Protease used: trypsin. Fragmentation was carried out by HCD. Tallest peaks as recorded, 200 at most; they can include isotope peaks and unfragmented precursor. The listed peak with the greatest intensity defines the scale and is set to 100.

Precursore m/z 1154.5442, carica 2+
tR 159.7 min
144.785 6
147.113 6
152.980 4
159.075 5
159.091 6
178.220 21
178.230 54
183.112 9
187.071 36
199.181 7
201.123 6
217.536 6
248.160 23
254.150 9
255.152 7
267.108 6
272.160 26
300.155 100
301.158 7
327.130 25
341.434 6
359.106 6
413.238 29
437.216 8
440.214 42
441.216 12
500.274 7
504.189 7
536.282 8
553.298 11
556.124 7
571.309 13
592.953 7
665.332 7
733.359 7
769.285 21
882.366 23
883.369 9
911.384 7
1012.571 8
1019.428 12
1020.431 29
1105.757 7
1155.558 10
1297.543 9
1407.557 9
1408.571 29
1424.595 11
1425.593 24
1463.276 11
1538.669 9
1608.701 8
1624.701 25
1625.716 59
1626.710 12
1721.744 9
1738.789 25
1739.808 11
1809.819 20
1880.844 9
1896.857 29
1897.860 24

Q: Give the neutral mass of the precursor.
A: 2307.074 Da [(m/z − 1.00728) × 2].

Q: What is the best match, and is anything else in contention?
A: DALLSALSIQNYHLEC(mmts)NETK
P(correct): 0.90

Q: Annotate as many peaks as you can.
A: 300.155 = b3; 187.071 = b2; 413.238 = b4; 272.160 = a3; 1624.701 = y13; 248.160 = y2; 882.366 = y7; 769.285 = y6; 571.309 = b6; 1019.428 = y8; 553.298 = b6-18; 1424.595 = y11; 883.369 = y7 isotope; 1407.557 = y11-17; 1012.571 = b10; 500.274 = b5; 301.158 = b3 isotope; 147.113 = y1; 159.075 = a2

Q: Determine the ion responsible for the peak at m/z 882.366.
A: You are looking at y7 at m/z 882.366, which corresponds to the last 7 residues (LECNETK), charge 1+.

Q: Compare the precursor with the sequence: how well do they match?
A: Theoretical m/z = 1154.5510, thus error = -5.9 ppm.

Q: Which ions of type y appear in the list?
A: y1, y2, y6, y7, y8, y11 and y13.